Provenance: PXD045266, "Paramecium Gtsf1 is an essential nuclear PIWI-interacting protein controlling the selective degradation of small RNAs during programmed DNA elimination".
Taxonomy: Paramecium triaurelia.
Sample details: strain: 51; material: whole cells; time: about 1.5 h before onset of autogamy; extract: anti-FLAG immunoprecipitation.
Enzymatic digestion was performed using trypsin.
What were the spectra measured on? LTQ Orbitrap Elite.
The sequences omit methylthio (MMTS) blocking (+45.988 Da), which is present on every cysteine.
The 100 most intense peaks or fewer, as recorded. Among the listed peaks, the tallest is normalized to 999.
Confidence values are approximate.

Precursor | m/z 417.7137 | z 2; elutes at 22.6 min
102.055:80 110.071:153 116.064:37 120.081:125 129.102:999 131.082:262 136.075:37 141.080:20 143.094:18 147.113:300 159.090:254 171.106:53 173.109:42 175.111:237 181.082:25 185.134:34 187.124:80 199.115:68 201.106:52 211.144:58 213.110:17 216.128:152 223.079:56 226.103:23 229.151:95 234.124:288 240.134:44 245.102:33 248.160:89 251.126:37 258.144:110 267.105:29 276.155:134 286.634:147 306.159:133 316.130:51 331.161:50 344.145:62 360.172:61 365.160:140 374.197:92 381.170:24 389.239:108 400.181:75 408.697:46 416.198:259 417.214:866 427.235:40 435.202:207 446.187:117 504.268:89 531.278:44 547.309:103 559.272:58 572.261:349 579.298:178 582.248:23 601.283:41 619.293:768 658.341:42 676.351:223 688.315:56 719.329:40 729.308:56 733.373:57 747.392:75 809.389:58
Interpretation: SKDDIEK
Estimated probability: 99%
Molecular formula: C34H59N9O15
Calculated monoisotopic mass: 833.4131 Da
Mass error: -0.3 ppm
Share of listed intensity explained: 36%
Cleavages seen: 6 of 6
Peptide ends: one end was not made by the enzyme
Peak identities:
- y1-H2O, 129.102
- y5, 619.293
- y1, 147.113
- y2, 276.155
- b4, 446.187
- y2-H2O, 258.144
- y3, 389.239
- y6^2, 374.197
- y4, 504.268
- immonium E, 102.055
- y6, 747.392
- internal DDI, 344.145
- b5, 559.272
- b6, 688.315
- b3, 331.161
- a5, 531.278
- y5-H2O, 601.283